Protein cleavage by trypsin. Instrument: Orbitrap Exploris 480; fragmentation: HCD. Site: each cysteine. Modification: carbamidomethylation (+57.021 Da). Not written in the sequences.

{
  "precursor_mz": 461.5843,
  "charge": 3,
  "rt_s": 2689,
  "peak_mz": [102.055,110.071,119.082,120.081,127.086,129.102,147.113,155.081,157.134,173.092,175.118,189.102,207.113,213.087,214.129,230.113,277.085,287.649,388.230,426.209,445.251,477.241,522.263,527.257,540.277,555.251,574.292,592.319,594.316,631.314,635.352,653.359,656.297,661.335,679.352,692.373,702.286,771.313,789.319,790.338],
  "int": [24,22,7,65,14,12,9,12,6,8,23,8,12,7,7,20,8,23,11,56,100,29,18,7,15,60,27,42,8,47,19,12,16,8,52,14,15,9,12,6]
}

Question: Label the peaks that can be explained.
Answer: y1 at 175.118; y4 at 477.241; y5 at 574.292; y5++ at 287.649; y6 at 631.314; b5 at 540.277; b6 at 653.359; b5-H2O at 522.263; b6-H2O at 635.352; H immonium at 110.071

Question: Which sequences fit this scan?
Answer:
- SLHTTIVGPSSQR, probability 0.99
Probably mixed in: RGPDEM(ox)SFGNVR (3+, m/z 460.88): b2 at 214.129; y3 at 388.230; b4 at 426.209; y4 at 445.251; b5 at 555.251; y5 at 592.319; y6 at 679.352; b6 at 702.286; b7 at 789.319